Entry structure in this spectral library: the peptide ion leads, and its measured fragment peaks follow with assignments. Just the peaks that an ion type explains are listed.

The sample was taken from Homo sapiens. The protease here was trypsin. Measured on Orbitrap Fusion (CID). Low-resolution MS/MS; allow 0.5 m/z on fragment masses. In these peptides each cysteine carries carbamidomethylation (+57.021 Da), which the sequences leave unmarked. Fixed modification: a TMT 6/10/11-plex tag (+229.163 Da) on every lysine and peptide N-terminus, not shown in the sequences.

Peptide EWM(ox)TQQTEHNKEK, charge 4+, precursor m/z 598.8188
	431.8 [19] <y3++>
	489.0 [55] <y4++>
	557.5 [72] <y5++>
	566.7 [35] <b7-H2O++>
	622.0 [40] <y6++>
	672.7 [100] <y7++>
	736.6 [48] <y8++>
Confidence: confident

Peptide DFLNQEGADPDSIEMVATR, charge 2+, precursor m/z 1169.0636
	492.3 [5] <b2>
	605.4 [6] <b3>
	719.3 [6] <b4>
	847.2 [9] <b5>
	848.2 [6] <b5 13C>
	906.2 [27] <y8>
	976.3 [13] <b6>
	1087.3 [3] <b8-NH3>
	1104.3 [8] <b8>
	1118.2 [100] <y10>
	1202.2 [10] <b9-NH3>
	1203.2 [9] <b9-NH3 13C>
	1219.3 [70] <b9>
	1233.3 [6] <y11>
	1234.3 [4] <y11 13C>
	1361.5 [7] <y13>
	1431.6 [15] <b11>
	1990.8 [6] <b16>
	1992.7 [7] <y18>
Confidence: confident

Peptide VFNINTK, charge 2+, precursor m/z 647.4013
	329.3 [41] <b1>
	376.3 [73] <y1>
	476.3 [26] <b2>
	590.2 [84] <b3>
	638.2 [100] <precursor-H2O++>
	703.3 [47] <b4>
	818.4 [45] <y5>
	965.3 [86] <y6>
Confidence: confident

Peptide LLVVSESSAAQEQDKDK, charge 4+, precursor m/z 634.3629
	315.5 [12] <a1>
	343.4 [25] <b1>
	376.4 [21] <y1>
	425.1 [11] <y3++>
	482.6 [24] <y4++>
	491.5 [34] <y2>
	497.8 [7] <y9+++>
	546.7 [47] <y5++>
	549.6 [89] <b9-H2O++>
	594.0 [47] <b10++>
	654.5 [22] <b4>
	675.3 [83] <y7++>
	710.6 [100] <y8++>
	722.8 [84] <b12++>
	737.3 [7] <y9-H2O++>
	741.4 [7] <b5>
	746.1 [39] <y9++>
	789.5 [22] <y10++>
	833.0 [16] <y11++>
Confidence: confident